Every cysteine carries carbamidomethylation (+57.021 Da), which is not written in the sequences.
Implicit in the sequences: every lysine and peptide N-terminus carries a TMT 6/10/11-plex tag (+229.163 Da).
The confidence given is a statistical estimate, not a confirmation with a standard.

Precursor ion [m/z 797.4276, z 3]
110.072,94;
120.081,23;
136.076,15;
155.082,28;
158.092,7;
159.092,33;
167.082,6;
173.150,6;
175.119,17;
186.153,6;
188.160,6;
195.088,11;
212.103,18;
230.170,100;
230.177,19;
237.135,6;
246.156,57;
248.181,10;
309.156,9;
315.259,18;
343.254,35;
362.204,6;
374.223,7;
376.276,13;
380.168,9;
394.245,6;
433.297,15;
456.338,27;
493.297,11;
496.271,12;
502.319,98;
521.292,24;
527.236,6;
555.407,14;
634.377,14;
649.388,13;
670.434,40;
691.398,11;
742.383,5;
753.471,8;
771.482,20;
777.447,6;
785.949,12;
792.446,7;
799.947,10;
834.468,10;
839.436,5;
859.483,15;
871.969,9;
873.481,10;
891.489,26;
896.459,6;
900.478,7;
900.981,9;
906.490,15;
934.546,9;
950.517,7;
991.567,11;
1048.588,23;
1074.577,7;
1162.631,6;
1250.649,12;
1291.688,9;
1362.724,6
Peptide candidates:
  IIVDTYGGWGAHGGGAFS(-h2o)GK (90%)
Modifications: dehydration on S18 | Chemical formula: C105[13C]8H166N26[15N]2O29 | Error: +1.0 ppm | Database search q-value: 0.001
Peak annotations: 110.072: Imm-H; 120.081: Imm-F; 136.076: Imm-Y; 159.092: Imm-W; 195.088: internal HG; 230.170: whole tag; 315.259: a1; 343.254: b1; 376.276: y1; 433.297: y2; 456.338: b2; 502.319: y3; 555.407: b3; 649.388: y4; 670.434: b4; 753.471: b5-H2O; 771.482: b5; 777.447: y6; 834.468: y7; 873.481: y8-H2O; 891.489: y8; 934.546: b6; 991.567: b7; 1048.588: b8; 1291.688: b10; 1362.724: b11

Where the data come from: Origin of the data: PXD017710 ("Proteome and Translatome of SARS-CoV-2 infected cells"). The analysed material came from Homo sapiens. Sample details: run type: fraction series; material: cells; fraction: 8. Proteins were cut into peptides with trypsin. The instrument was Q Exactive HF, and the fragmentation method was HCD.